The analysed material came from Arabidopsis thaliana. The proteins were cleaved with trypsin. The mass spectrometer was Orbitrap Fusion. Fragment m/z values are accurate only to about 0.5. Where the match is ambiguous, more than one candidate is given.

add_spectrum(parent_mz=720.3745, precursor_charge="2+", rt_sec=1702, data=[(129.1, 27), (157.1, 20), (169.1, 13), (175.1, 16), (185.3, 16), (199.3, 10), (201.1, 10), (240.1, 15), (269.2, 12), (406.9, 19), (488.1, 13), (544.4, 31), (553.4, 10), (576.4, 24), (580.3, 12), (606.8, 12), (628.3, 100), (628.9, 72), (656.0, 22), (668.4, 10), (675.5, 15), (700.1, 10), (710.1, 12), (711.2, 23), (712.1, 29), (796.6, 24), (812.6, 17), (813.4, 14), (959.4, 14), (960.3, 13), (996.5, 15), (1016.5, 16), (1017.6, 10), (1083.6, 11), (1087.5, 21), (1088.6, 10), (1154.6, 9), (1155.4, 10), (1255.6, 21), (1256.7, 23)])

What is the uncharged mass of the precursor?
Result 1438.734 Da; calc: (m/z − 1.00728) × 2.

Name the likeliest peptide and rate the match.
AIPAAGFHVTEGNR, 99%

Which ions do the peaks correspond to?
157.1: a2 or y1-H2O
175.1: y1
185.3: b2
406.9: y7²⁺
544.4: y10²⁺
576.4: y5
628.3: b7
675.5: y6
711.2: precursor-H2O²⁺
812.6: y7
959.4: y8
1016.5: y9
1017.6: y9 iso1
1087.5: y10
1088.6: y10 iso1
1255.6: y12

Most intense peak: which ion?
The ion b7 gives the peak at m/z 628.3; it corresponds to the first 7 residues (AIPAAGF), charge 1+.